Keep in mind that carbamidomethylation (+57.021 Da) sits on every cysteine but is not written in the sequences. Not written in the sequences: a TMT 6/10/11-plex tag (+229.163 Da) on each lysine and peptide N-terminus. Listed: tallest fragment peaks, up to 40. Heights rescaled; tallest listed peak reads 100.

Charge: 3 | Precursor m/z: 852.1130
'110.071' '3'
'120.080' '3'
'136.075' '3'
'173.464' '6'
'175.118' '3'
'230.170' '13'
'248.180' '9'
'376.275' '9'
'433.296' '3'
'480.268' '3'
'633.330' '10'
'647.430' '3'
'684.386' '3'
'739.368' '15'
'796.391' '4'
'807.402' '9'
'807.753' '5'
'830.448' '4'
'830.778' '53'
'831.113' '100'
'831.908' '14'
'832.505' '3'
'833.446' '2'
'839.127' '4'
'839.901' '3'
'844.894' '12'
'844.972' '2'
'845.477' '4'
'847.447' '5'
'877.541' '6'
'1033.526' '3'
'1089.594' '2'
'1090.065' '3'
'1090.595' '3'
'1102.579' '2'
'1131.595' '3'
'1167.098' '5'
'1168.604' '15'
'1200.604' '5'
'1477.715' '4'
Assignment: M[Oxidation]LCSEWSGIRPDMVTLGK (confidence 0.90)
PTMs: oxidation on M1
Bonds covered: 5 of 17
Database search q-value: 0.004
Protein match: Ornithine aminotransferase (CTHT_0070940, G0SFI4)
Order not fixed by the main ion series: M1-E5, W6-D12, M13-V14, T15-L16
Matched peaks: [(831.113, "precursor-CH4SO^3 isotope"), (830.778, "precursor-CH4SO^3"), (230.170, "intact tag"), (376.275, "y1"), (877.541, "y6"), (845.477, "y13^2 isotope"), (433.296, "y2"), (647.430, "y4"), (844.972, "y13^2")]

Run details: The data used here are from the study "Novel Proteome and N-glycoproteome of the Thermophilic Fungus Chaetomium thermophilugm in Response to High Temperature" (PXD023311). Sample species: Thermochaetoides thermophila. Conditions of this sample: strain: CGMCC 3.17990; material: mycelium; medium: CCM medium; time: 3 days growth; temperature: 30, 50 and 55 °C mixed in one TMT set; fraction: 18. enzyme=trypsin. Instrument: Q Exactive Plus; fragmentation: HCD.